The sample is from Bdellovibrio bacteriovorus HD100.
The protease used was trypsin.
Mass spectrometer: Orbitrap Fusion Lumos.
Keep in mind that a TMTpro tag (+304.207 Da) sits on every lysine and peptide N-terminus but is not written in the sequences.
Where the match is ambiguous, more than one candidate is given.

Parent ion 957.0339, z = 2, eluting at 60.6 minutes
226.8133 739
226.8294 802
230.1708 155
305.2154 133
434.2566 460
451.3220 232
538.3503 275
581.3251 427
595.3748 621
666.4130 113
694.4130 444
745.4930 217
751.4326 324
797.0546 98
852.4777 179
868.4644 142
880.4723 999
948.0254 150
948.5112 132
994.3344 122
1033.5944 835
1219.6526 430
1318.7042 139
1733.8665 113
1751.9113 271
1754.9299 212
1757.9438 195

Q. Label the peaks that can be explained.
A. 451.3220 (y1 +K), 538.3503 (y2 +S), 595.3748 (y3 +G), 1033.5944 (y7), 1219.6526 (y9 +GE), 434.2566 (b1 +E), 581.3251 (b2 +F), 694.4130 (b3 +I), 751.4326 (b4 +G), 880.4723 (b5 +E), 1318.7042 (b9), 666.4130 (a3), 852.4777 (a5), 948.0254 (precursor-H2O++), 948.5112 (precursor-NH3++), 305.2154 (tag ion)

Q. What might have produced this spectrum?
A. EFIGEPNQVGSK (confidence 99%)